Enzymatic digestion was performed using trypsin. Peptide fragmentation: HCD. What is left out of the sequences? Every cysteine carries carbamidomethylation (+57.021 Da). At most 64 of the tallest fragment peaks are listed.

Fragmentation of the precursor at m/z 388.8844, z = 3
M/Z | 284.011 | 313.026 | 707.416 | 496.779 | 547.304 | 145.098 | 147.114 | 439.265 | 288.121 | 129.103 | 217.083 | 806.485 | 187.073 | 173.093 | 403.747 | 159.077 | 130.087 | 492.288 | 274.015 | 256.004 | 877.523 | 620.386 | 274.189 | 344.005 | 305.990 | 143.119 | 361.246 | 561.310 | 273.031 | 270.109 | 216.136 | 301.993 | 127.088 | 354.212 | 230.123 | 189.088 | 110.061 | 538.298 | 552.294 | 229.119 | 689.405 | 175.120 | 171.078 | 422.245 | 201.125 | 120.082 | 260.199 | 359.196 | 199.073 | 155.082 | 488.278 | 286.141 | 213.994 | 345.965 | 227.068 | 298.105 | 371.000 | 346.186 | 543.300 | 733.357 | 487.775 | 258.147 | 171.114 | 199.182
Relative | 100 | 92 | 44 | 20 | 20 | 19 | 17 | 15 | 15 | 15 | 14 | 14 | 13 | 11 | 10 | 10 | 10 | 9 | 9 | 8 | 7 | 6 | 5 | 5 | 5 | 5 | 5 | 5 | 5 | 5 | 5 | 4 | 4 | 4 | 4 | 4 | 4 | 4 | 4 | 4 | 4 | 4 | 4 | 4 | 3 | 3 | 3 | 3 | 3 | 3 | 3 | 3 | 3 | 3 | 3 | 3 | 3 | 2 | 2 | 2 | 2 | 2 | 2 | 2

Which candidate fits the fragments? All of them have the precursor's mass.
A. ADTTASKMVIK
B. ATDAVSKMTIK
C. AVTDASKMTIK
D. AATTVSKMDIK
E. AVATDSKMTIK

B
Matched ions (b and y): 7 for A, 15 for B, 9 for C, 3 for D and 9 for E.

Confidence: almost certain
Fragment assignments: 707.416 is y6, 496.779 is y9^2, 547.304 is y10^2, 145.098 is a2, 147.114 is y1, 439.265 is y8^2, 288.121 is b3, 129.103 is y1-H2O, 806.485 is y7, 173.093 is b2, 403.747 is y7^2, 130.087 is y1-NH3, 492.288 is y4, 877.523 is y8, 620.386 is y5, 361.246 is y3, 270.109 is b3-H2O, 354.212 is y6^2, 538.298 is y10-H2O^2, 689.405 is y6-H2O, 260.199 is y2, 155.082 is b2-H2O, 286.141 is DAV internal, 487.775 is y9-H2O^2, 258.147 is AVS internal